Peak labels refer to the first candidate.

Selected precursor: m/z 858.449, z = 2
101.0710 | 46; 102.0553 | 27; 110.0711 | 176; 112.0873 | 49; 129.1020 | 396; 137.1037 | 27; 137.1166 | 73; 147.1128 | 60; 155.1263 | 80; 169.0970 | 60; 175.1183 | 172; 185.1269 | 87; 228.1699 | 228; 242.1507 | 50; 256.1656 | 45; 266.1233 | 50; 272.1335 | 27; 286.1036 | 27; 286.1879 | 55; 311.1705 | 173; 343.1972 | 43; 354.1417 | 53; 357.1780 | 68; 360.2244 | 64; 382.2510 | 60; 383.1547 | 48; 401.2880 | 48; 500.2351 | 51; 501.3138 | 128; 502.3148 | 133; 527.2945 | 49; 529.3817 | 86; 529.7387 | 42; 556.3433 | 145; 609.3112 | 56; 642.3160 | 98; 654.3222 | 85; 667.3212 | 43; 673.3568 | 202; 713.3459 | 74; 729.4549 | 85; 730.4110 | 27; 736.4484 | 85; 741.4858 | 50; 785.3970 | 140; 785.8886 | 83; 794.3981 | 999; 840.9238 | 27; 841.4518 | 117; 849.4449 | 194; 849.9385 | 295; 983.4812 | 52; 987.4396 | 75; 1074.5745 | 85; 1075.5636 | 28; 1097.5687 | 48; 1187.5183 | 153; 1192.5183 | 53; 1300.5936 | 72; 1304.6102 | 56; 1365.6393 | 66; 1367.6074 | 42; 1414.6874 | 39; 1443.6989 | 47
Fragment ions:
147.1128 → y1+
529.3817 → y4+
729.4549 → y6+
1074.5745 → y9+
673.3568 → y11++
256.1656 → b2+
527.2945 → b4+
642.3160 → b5+
987.4396 → b8+
529.7387 → b9++
1187.5183 → b10+
1300.5936 → b11+
785.3970 → b13++
286.1879 → y2-NH3+
1443.6989 → y12-NH3+
129.1020 → a1+
228.1699 → a2+
343.1972 → a3+
849.4449 → precursor-H2O++
849.9385 → precursor-NH3++
102.0553 → E immonium
112.0873 → R-NH3 immonium
Plausible peptides:
#1 (cam)-VVDRDSEEAEIIRK (about even)
#2 VVD(cam)RDSEEAEIIRK (less likely)
The site of the modification is ambiguous.
Precursor neutral mass: 1714.883 Da

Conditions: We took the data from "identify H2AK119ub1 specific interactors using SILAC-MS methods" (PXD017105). Organism of origin: Homo sapiens. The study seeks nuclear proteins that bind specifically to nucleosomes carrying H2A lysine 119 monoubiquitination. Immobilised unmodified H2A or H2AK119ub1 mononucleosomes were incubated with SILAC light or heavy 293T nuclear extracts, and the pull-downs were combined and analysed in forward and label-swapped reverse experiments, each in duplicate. enzyme=trypsin. The spectra come from Q Exactive, and fragmentation was by HCD.